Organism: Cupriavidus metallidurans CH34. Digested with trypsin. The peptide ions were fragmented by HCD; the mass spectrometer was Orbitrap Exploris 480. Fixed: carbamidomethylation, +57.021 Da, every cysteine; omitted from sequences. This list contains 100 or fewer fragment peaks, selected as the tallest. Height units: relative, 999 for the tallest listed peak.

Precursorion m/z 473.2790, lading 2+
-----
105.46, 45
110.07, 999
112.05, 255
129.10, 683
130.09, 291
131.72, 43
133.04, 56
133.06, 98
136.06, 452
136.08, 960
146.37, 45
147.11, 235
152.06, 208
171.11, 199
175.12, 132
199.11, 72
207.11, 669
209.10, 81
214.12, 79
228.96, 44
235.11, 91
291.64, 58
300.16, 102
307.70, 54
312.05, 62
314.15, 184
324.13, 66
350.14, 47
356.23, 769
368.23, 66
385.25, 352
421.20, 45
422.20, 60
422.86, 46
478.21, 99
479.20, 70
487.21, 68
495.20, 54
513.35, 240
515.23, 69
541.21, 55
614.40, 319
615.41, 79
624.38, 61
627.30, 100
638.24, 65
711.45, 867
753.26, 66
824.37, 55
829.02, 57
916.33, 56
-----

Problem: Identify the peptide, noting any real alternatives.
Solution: AYPTKPIR
Match probability: 99%
Runners-up: none

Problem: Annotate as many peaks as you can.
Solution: imm Y at 136.08; internal PT-CO at 171.11; y(1) at 175.12; internal PT at 199.11; a(2) at 207.11; b(2) at 235.11; y(5) 2+ at 307.70; y(6) 2+ at 356.23; y(3)-NH3 at 368.23; y(3) at 385.25; y(4) at 513.35; y(5) at 614.40; y(6) at 711.45

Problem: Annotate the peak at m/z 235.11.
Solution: Peak m/z 235.11 -> b(2): the first 2 residues (AY), charge 1+.